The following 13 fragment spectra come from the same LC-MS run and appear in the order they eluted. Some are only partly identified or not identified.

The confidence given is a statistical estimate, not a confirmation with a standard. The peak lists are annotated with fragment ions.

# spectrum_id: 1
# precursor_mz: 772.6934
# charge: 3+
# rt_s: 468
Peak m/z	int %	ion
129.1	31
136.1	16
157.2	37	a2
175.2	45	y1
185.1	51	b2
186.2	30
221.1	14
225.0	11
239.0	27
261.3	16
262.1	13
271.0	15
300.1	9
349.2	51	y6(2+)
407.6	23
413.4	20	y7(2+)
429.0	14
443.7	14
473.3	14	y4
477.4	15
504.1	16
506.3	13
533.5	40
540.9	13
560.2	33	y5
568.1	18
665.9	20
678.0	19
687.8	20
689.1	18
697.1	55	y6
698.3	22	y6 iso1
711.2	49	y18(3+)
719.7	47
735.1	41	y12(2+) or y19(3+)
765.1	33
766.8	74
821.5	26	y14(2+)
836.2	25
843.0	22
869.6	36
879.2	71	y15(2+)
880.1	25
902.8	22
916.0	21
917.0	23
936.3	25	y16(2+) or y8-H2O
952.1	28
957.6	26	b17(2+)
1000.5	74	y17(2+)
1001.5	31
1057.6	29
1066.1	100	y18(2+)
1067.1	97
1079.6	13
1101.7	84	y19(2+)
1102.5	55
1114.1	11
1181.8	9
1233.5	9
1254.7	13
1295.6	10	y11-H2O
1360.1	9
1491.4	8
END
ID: IAMENDDGRTEEEKHSAVQR isolated at M+1
Chance of being right: 0.75
Lower-ranked matches: IAMEN[+0.9840]DDGRTEEEKHSAVQR (prob. 0.10)
The extra dalton could be deamidation or an isotope peak.

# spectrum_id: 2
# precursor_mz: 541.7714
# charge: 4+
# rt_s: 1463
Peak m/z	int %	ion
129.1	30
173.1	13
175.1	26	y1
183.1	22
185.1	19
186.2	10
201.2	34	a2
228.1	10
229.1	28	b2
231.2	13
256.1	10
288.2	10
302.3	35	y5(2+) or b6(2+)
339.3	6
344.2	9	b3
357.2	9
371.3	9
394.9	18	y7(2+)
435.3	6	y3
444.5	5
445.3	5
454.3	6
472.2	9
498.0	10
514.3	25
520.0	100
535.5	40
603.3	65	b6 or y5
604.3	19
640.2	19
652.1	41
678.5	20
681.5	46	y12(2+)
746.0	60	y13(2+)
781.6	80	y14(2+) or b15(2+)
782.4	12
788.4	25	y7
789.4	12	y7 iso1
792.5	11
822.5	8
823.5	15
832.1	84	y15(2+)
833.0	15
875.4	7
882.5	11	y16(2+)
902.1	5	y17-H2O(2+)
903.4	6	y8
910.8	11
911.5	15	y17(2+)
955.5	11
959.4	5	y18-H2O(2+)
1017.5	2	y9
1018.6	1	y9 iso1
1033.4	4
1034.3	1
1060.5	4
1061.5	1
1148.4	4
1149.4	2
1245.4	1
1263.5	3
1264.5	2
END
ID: LDDGTTAESTRNN[+0.9840]GKPALFR
Chance of being right: 0.90
Lower-ranked matches: LDDGTTAESTRN[+0.9840]NGKPALFR (prob. 0.05)
The site of the modification is ambiguous.
Precursor error: +0.4 ppm
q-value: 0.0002

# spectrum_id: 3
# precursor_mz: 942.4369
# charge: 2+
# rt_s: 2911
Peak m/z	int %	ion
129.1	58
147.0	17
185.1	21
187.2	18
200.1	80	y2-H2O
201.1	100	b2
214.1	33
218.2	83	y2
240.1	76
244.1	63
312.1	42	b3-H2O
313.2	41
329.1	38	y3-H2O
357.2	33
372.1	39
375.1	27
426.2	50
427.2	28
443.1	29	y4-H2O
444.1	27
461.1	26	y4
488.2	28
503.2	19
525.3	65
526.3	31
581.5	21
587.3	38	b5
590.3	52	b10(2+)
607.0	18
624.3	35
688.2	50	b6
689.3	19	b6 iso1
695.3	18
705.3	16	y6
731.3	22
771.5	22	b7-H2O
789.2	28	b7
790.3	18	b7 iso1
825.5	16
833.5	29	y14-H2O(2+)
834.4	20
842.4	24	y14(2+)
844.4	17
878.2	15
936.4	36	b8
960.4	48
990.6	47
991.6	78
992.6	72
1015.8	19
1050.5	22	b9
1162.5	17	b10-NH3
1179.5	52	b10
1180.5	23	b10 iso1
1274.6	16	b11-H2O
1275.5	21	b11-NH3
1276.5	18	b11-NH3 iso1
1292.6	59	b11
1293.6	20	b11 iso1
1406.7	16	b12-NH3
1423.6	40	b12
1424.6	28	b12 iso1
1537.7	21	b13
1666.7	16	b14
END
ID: VTEKETTFNELMNQ[+0.9840]QA
Chance of being right: 0.90
Lower-ranked matches: VTEKETTFNELMN[+0.9840]QQA (prob. 0.05)
The site of the modification is ambiguous.
Precursor error: -1.4 ppm
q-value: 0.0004

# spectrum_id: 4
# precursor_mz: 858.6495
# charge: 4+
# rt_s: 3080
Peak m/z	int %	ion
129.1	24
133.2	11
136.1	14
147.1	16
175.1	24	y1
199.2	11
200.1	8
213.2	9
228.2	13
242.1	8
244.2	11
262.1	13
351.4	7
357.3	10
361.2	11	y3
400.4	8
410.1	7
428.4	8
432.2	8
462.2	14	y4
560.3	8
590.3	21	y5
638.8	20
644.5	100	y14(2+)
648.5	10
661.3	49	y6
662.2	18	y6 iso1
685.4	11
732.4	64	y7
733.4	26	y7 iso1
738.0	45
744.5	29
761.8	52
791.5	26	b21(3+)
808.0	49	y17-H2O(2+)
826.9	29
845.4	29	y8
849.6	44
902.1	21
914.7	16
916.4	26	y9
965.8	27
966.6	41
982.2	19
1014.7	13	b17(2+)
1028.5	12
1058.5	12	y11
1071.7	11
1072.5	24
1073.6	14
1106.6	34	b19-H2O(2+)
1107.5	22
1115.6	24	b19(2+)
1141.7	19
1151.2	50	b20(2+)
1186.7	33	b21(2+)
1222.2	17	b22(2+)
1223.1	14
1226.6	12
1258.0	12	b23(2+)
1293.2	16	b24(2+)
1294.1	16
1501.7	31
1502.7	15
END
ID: MEAERLAQM[+15.9949]QQLSHQDDDSAAAAALAAQTGER isolated at M+2
Chance of being right: 0.75
Lower-ranked matches: M[+15.9949]EAERLAQMQQLSHQDDDSAAAAALAAQTGER isolated at M+2 (prob. 0.10)
The site of the modification is ambiguous.

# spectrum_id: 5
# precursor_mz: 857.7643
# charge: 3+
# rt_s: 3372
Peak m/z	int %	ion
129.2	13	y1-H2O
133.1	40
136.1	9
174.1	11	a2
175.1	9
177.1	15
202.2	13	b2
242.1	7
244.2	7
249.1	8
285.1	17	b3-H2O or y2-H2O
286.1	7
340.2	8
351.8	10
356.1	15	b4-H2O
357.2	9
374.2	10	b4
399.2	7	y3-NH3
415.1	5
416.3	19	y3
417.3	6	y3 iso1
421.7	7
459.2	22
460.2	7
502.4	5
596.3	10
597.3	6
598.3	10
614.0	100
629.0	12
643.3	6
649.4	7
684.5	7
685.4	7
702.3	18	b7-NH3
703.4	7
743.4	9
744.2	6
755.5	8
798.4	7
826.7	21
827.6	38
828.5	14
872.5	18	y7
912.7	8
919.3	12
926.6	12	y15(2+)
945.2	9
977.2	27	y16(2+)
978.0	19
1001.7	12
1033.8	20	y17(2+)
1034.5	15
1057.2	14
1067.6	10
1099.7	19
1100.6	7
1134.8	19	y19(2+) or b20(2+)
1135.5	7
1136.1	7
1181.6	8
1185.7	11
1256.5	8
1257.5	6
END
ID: NSTAMLTTFNEVNM[+15.9949]KPIMDLRK isolated at M+1
Chance of being right: 0.70
Lower-ranked matches: NSTAMLTTFNEVN[+0.9840]M[+15.9949]KPIMDLRK (prob. 0.05); NSTAMLTTFN[+0.9840]EVNM[+15.9949]KPIMDLRK (prob. 0.05)

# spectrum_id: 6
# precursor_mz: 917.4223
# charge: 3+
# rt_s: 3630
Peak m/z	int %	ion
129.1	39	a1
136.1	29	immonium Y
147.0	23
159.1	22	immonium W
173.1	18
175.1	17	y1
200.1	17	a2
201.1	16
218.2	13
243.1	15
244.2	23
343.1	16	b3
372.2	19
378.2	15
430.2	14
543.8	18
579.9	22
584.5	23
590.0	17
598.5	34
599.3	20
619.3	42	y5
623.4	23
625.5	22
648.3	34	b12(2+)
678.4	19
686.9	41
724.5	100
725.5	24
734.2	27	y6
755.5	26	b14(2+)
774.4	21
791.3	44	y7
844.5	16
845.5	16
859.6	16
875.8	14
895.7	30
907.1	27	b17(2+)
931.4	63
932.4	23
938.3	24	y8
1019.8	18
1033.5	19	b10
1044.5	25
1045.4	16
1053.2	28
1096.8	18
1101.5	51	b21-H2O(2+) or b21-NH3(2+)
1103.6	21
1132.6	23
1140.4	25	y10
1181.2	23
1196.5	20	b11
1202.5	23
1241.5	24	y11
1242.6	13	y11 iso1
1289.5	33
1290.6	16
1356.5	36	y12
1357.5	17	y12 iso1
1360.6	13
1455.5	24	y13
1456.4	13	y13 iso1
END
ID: RADKEGAASFYVVDTSDFGN[+0.9840]SGNWR
Chance of being right: 0.98
Precursor error: +3.0 ppm
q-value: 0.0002

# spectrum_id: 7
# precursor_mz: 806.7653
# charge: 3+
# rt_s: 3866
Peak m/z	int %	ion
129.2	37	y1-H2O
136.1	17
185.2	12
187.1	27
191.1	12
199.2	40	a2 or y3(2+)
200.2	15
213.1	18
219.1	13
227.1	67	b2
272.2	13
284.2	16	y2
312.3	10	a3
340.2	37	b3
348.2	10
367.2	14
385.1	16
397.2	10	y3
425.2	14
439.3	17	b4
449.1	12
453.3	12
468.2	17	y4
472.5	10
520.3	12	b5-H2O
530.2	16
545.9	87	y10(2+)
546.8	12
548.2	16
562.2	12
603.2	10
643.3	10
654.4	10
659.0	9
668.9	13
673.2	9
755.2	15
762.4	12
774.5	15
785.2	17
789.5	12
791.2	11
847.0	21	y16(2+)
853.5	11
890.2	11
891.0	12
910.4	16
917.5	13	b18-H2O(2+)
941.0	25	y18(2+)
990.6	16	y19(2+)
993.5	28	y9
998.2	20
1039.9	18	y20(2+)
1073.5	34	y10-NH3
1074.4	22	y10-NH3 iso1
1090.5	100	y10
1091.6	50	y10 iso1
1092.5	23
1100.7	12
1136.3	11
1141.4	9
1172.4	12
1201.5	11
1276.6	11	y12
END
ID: LLIVVTSTQ[+0.9840]GEGEPPEEAVALHK
Chance of being right: 0.90
Precursor error: +2.1 ppm
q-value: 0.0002

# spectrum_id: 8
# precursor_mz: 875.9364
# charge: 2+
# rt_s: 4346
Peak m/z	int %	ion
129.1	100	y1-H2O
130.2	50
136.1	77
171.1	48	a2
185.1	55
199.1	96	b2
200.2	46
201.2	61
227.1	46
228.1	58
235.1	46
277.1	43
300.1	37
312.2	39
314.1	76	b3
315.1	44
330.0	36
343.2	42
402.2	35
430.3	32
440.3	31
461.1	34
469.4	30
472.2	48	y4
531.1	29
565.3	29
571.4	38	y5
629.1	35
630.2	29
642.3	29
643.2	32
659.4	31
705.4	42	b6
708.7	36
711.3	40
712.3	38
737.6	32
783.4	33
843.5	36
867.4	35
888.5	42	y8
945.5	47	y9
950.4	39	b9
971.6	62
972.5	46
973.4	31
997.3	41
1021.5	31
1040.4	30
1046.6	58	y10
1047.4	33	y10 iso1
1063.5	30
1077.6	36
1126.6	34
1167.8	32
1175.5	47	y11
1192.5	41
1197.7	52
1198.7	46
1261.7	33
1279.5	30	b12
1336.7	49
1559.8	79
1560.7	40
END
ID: VVDMMETGSN[+0.9840]DVLVIK
Chance of being right: 0.70
Lower-ranked matches: VVDMMETGSN[+0.9840]DVIVIK (prob. 0.20)
The I/L forms fit the peaks equally well.

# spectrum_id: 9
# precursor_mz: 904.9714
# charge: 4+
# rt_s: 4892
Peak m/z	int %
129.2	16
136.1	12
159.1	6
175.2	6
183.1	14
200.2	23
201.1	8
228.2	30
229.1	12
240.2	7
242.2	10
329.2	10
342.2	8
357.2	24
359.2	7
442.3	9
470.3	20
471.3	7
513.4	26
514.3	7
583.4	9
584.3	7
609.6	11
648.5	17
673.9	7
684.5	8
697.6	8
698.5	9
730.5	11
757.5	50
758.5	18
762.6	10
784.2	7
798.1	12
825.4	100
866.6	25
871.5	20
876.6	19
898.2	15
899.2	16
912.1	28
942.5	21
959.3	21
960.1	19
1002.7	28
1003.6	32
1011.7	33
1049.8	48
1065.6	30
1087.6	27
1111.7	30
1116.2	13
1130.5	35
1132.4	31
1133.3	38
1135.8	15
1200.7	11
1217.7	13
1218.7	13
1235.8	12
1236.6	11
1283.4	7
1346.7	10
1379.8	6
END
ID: no reliable match

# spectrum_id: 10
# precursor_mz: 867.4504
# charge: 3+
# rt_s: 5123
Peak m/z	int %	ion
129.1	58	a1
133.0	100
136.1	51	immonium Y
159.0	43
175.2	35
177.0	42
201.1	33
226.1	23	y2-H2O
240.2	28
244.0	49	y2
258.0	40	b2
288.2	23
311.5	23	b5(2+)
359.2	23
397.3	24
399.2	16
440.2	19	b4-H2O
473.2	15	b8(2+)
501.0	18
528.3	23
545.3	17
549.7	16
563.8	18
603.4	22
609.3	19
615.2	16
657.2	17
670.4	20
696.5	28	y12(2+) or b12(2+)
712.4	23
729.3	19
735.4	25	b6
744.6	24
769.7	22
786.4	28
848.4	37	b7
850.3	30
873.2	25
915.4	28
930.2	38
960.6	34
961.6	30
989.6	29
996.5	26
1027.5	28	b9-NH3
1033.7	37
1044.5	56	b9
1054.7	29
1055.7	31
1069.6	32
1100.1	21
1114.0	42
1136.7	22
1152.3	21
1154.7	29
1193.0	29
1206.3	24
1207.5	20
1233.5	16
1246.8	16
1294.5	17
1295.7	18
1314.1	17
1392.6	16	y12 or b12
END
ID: RTISYNLPVYNAFGM[+15.9949]IEQEIPK isolated at M+1
Chance of being right: 0.60
Lower-ranked matches: RTISYNLPVYNAFGM[+15.9949]IEQ[+0.9840]EIPK (prob. 0.10)
The extra dalton could be deamidation or an isotope peak.

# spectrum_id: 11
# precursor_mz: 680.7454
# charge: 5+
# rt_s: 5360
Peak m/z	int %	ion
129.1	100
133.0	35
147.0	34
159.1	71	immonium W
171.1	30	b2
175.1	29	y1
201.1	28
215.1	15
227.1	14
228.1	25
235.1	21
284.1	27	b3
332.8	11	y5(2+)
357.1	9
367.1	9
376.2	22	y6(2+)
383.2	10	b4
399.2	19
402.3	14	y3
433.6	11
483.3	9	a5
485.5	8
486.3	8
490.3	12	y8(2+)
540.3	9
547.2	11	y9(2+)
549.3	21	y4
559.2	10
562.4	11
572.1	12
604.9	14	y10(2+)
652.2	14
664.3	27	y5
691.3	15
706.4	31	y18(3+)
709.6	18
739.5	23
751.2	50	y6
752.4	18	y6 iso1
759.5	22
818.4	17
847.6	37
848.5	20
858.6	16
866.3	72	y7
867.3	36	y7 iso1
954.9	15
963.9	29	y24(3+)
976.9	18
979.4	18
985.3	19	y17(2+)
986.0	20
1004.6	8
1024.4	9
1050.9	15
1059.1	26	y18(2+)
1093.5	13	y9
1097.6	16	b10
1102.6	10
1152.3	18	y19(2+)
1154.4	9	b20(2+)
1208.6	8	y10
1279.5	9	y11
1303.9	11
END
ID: LGIVKPWN[+0.9840]STWFANTKEFADNLDSDFKVR
Chance of being right: 0.80
Lower-ranked matches: LGIVKPWNSTWFAN[+0.9840]TKEFADNLDSDFKVR (prob. 0.05)
The site of the modification is ambiguous.

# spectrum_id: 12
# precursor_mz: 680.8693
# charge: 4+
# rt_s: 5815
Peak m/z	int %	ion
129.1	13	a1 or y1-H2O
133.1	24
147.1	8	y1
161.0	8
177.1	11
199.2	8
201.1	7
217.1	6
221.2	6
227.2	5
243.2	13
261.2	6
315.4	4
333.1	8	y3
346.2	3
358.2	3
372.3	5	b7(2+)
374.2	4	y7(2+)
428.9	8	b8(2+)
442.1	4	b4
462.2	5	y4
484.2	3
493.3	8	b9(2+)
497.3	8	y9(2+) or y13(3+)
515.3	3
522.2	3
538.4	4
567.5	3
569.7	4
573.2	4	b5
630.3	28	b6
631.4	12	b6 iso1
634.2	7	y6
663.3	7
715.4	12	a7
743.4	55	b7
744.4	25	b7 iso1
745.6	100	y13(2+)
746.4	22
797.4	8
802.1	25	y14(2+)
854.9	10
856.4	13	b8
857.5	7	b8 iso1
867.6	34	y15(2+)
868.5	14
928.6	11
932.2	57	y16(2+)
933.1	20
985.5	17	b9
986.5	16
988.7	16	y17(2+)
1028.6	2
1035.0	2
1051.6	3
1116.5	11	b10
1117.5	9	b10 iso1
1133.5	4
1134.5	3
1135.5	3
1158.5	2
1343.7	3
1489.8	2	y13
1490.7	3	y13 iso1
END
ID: RLATMGLIEMIPWRGVFLTAEGEK isolated at M+2
Chance of being right: 0.99
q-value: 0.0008

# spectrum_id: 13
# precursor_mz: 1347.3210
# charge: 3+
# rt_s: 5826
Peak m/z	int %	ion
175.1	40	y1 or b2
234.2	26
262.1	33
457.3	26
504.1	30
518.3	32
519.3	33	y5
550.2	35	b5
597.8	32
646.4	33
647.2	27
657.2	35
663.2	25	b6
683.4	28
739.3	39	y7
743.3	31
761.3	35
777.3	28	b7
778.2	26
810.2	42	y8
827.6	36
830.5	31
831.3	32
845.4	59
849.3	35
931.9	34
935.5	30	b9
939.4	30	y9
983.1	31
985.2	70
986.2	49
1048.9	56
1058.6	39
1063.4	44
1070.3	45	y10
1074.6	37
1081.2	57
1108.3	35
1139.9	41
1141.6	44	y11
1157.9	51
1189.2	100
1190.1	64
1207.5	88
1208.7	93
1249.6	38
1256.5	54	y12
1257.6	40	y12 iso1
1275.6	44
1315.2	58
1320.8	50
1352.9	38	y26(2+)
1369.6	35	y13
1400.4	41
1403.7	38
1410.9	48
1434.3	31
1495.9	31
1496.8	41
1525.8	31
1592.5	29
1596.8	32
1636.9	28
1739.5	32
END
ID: SSFNNINASISSIN[+0.9840]AYKQAVVSAQSSLDAMEAGYSVGTR isolated at M+1
Chance of being right: 0.50
Lower-ranked matches: SSFNNINASISSINAYKQAVVSAQSSLDAMEAGYSVGTR isolated at M+2 (prob. 0.20); SSFNNINASISSINAYKQAVVSAQ[+0.9840]SSLDAMEAGYSVGTR isolated at M+1 (prob. 0.10); SSFNNINASISSINAYKQ[+0.9840]AVVSAQSSLDAMEAGYSVGTR isolated at M+1 (prob. 0.05)
The extra dalton could be deamidation or an isotope peak.

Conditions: The protein sample was treated with trypsin for digestion. Run on Orbitrap Fusion, fragmented with HCD. Fragments were measured at unit resolution, so match them within 0.5 m/z.